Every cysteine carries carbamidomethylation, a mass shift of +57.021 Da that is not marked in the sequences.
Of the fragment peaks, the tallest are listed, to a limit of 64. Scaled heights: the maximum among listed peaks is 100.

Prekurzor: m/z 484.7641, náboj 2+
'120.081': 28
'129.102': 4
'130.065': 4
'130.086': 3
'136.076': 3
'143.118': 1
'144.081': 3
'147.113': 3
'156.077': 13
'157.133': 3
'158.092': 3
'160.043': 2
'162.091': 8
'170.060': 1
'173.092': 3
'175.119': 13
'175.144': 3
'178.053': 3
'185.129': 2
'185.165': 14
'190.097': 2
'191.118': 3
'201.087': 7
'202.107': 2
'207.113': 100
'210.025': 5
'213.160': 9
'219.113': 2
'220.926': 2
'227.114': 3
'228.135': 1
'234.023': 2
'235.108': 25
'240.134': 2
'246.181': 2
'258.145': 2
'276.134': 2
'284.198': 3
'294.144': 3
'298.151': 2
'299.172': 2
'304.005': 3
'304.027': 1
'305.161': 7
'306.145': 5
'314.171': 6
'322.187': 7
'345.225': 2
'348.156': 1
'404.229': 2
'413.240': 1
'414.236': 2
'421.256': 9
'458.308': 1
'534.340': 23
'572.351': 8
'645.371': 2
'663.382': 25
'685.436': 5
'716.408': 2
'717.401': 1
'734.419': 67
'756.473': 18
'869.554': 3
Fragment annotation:
175.119	y1
322.187	y2
421.256	y3
534.340	y4
663.382	y5
734.419	y6
235.108	b2
306.145	b3
158.092	y1-NH3
305.161	y2-NH3
404.229	y3-NH3
645.371	y5-H2O
716.408	y6-H2O
207.113	a2
173.092	int(AE-CO)
185.165	int(LV-CO)
191.118	int(FA-CO)
201.087	int(AE)
213.160	int(LV)
219.113	int(FA)
314.171	int(AEL)
348.156	int(FAE)
413.240	int(AELV)
120.081	imm F
Interpretation: SFAELVFR (confidence 99%)
Mods: none; Formula: C46H69N11O12; Monoisotopic mass: 967.5127 Da; Precursor mass error: +1.0 ppm; Matched intensity: 73%; Backbone bonds with an ion: 6 of 7; Cleavage: one end was not made by the enzyme; Residues the ladder does not order: S1-F2

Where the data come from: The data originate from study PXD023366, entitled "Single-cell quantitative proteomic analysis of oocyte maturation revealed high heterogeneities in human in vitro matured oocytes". This sample is of Homo sapiens origin. Sample conditions: material: oocyte (single cell); time: metaphase II; treatment: in vitro maturation. Peptides were produced with trypsin as the protease. Note that the data were acquired on Q Exactive HF with HCD fragmentation.